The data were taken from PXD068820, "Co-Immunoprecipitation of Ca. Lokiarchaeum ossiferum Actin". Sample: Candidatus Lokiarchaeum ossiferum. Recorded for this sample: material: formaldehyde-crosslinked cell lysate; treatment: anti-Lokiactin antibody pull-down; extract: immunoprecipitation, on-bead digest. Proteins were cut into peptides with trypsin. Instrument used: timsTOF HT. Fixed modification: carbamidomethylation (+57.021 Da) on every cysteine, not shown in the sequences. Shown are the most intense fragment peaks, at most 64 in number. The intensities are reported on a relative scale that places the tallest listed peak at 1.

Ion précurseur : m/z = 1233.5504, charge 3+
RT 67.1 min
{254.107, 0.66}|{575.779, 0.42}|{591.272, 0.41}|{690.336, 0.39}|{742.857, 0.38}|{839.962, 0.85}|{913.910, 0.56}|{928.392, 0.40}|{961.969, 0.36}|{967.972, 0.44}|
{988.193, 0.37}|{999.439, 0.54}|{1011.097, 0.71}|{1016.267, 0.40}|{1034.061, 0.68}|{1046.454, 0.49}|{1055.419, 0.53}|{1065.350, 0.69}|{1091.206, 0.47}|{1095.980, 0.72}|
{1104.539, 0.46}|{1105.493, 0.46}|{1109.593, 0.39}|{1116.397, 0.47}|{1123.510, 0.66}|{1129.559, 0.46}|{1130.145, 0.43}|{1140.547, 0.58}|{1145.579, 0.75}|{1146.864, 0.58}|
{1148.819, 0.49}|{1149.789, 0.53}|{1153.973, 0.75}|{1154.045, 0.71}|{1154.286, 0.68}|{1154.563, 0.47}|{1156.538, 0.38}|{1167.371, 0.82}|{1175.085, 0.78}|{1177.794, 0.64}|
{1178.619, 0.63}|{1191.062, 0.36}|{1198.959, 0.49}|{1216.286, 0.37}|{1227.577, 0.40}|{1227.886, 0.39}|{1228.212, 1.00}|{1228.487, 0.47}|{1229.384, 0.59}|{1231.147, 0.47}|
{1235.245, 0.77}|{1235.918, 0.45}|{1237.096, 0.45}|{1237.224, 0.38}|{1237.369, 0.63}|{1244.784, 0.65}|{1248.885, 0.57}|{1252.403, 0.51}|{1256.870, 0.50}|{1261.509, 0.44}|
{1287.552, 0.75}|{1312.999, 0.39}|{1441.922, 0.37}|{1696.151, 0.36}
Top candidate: MYFLTAHHCGMGTASTAASIVVYWN[Deamidated]YQNSTCR (0.40) or MYFLTAHHCGMGTASTAASIVVYWNYQNSTCR via the M+1 peak (0.10)
The extra dalton could be deamidation or an isotope peak.
Identified fragments for the first candidate: 1228.212 is precursor-NH3+++ iso1; 1154.045 is b22++; 928.392 is y7; 1227.886 is precursor-NH3+++